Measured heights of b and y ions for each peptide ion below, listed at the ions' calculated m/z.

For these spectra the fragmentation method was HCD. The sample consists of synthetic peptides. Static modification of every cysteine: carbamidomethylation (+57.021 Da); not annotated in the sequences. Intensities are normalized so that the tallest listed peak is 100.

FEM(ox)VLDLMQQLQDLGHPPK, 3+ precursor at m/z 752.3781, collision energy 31
147.113 14 y1
244.166 39 y2
277.118 35 b2
341.218 100 y3
424.154 22 b3
478.277 7 y4
502.780 6 y9²⁺
523.222 9 b4
535.299 10 y5
648.383 10 y6
696.359 6 y12²⁺
751.333 9 b6
763.410 17 y7
810.414 14 y14²⁺
864.417 8 b7
866.956 16 y15²⁺
891.468 16 y8
916.490 7 y16²⁺
990.008 7 y17²⁺
995.458 5 b8
1004.552 16 y9
1132.611 8 y10
1391.710 4 y12

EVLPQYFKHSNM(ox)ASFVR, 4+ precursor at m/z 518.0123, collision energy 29
175.119 3 y1
229.118 3 b2
274.187 3 y2
421.256 8 y3
508.288 11 y4
532.751 4 y9²⁺
544.265 3 y13³⁺
576.616 100 y14³⁺
579.325 5 y5
596.798 3 y10²⁺
614.310 13 y15³⁺
615.319 3 b10²⁺
670.332 5 y11²⁺
726.360 1 y6
751.864 15 y12²⁺
815.893 5 y13²⁺
864.420 2 y14²⁺
927.435 1 y8
1064.494 2 y9

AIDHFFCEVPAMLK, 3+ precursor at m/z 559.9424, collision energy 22
147.113 2 y1
185.128 3 b2
260.197 2 y2
280.167 27 y5²⁺
329.701 2 y6²⁺
391.237 3 y3
446.195 6 b7²⁺
462.274 3 y4
474.238 5 y8²⁺
510.716 28 b8²⁺
559.327 100 y5
560.250 22 b9²⁺
584.283 3 b5
658.396 10 y6
731.351 9 b6
747.349 11 y12²⁺
787.438 13 y7
891.382 5 b7
1020.424 43 b8
1119.493 9 b9